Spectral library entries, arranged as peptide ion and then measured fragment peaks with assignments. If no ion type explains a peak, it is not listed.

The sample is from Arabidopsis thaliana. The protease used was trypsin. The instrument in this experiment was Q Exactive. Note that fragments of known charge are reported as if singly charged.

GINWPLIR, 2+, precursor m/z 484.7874
143.117   0.310 (a2)
171.112   0.101 (b2)
175.119   0.074 (y1)
211.143   0.042 (internal PL)
285.156   0.045 (b3)
401.285   0.045 (y3)
498.338   1.000 (y4)
684.416   0.172 (y5)
798.459   0.443 (y6)
Reliability: 99%